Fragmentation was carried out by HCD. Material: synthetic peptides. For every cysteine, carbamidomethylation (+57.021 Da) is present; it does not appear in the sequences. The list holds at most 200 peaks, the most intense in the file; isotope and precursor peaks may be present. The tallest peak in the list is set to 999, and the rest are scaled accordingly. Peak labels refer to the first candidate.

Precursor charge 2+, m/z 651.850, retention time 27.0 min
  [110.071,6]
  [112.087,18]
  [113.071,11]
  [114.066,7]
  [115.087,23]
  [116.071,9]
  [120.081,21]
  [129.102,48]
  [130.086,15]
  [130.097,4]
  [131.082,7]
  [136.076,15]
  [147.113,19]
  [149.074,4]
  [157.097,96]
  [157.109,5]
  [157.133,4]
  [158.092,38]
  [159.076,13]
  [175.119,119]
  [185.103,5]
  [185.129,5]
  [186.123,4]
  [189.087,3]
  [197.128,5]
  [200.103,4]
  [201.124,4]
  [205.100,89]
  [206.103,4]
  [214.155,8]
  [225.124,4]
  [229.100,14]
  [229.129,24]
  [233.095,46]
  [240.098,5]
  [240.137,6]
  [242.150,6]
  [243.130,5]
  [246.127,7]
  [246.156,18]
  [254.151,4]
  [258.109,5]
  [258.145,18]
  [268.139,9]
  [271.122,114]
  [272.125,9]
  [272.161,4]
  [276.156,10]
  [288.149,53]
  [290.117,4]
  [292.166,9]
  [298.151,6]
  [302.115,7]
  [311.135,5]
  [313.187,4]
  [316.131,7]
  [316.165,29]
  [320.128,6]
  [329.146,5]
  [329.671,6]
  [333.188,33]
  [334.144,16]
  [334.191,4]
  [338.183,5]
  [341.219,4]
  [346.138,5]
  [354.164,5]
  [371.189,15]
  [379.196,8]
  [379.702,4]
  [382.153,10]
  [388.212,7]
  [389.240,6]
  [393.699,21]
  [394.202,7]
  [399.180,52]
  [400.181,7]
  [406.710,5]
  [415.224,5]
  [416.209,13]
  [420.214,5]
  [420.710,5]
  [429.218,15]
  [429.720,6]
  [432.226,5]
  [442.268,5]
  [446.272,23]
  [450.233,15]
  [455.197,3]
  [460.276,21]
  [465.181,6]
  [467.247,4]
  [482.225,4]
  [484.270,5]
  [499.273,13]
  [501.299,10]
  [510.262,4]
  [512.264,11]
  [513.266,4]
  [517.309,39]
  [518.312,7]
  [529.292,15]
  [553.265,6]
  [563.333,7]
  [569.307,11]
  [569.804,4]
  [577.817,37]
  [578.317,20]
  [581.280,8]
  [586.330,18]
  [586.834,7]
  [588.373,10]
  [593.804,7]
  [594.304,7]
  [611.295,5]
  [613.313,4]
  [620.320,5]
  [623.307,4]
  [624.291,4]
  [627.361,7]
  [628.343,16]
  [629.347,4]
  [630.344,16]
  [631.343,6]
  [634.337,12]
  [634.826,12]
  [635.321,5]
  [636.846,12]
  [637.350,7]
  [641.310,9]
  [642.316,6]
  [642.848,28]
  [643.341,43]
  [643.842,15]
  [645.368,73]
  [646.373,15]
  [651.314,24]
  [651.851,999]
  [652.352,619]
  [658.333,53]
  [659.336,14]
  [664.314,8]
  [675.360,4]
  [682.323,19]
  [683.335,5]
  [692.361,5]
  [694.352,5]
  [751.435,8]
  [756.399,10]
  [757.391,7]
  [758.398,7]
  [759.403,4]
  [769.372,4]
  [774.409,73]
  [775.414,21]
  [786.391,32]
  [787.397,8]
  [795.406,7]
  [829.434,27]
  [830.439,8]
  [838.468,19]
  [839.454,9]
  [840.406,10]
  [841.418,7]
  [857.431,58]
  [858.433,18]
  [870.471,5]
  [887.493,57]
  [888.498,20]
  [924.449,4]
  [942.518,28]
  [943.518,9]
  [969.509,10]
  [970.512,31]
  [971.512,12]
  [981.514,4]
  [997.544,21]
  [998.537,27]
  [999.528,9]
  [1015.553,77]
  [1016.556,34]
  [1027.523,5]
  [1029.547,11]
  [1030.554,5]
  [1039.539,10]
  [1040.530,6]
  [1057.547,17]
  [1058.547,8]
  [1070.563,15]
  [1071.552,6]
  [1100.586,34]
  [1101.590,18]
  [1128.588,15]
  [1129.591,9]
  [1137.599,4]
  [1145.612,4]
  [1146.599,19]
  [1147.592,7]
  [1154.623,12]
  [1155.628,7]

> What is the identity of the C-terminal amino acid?
Arginine (R).

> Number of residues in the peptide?
11 residues.

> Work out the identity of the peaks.
- y1 +R, 175.119
- y2 +A, 246.156
- y3 +S, 333.188
- y4 +L, 446.272
- y5 +A, 517.309
- y6 +Q, 645.368
- y7 +E, 774.409
- y8 +L, 887.493
- y9 +Q, 1015.553
- y10²⁺ +R, 586.330
- b2 +MR, 288.149
- b3 +Q, 416.209
- b4 +L, 529.292
- b5 +E, 658.333
- b5²⁺, 329.671
- b6 +Q, 786.391
- b6²⁺, 393.699
- b7 +A, 857.431
- b7²⁺, 429.218
- b8 +L, 970.512
- b9 +S, 1057.547
- b10 +A, 1128.588
- y1-H2O, 157.109
- y1-NH3, 158.092
- y2-NH3, 229.129
- y3-NH3, 316.165
- y6-H2O, 627.361
- y6-NH3, 628.343
- y7-H2O, 756.399
- y7-NH3, 757.391
- y7-NH3²⁺, 379.196
- y8-NH3, 870.471
- y9-H2O, 997.544
- y9-H2O²⁺, 499.273
- y10-NH3, 1154.623
- y10-NH3²⁺, 577.817
- b2-NH3, 271.122
- b3-NH3, 399.180
- b4-NH3, 512.264
- b5-NH3, 641.310
- b6-NH3, 769.372
- b7-NH3, 840.406
- b7-H2O²⁺, 420.214
- b9-H2O, 1039.539
- a3, 388.212
- a4, 501.299
- a6, 758.398
- a7, 829.434
- a8, 942.518
- a9, 1029.547
- a10, 1100.586
- parent-H2O²⁺, 642.848
- parent-NH3²⁺, 643.341
- parent²⁺, 651.851
- int SA-CO, 131.082
- int AL-CO, 157.133
- int SA, 159.076
- int AL, 185.129
- int QA, 200.103
- int LS, 201.124
- int QL-CO, 214.155
- int EQ-H2O, 240.098
- int QL, 242.150
- int ALS-H2O, 254.151
- int EQ, 258.109
- int ALS, 272.161
- int EQA-H2O, 311.135
- int QAL, 313.187
- int EQA, 329.146
- int QLE, 371.189
- imm(R-NH3), 112.087
- b2-NH3 iso1, 272.125
- y3 iso1, 334.191
- y7-NH3²⁺ iso1, 379.702
- b6²⁺ iso1, 394.202
- b3-NH3 iso1, 400.181
- b7²⁺ iso1, 429.720
- b4-NH3 iso1, 513.266
- y5 iso1, 518.312
- y10-NH3²⁺ iso1, 578.317
- y10²⁺ iso1, 586.834
- y6-NH3 iso1, 629.347
- b5-NH3 iso1, 642.316
- parent-NH3²⁺ iso1, 643.842
- y6 iso1, 646.373
- parent²⁺ iso1, 652.352
- b5 iso1, 659.336
- a6 iso1, 759.403
- y7 iso1, 775.414
- b6 iso1, 787.397
- a7 iso1, 830.439
- b7 iso1, 858.433
- y8 iso1, 888.498
- a8 iso1, 943.518
- b8 iso1, 971.512
- y9 iso1, 1016.556
- a9 iso1, 1030.554
- b9 iso1, 1058.547
- a10 iso1, 1101.590
- b10 iso1, 1129.591
- y10-NH3 iso1, 1155.628

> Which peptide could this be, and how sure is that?
MRQLEQALSAR, probability 99%

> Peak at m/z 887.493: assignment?
That's y8 at m/z 887.493, in other words the last 8 residues (LEQALSAR), charge 1+.

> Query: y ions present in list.
y1, y2, y3, y4, y5, y6, y7, y8, y9 and y10.

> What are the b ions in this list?
b2, b3, b4, b5, b6, b7, b8, b9 and b10.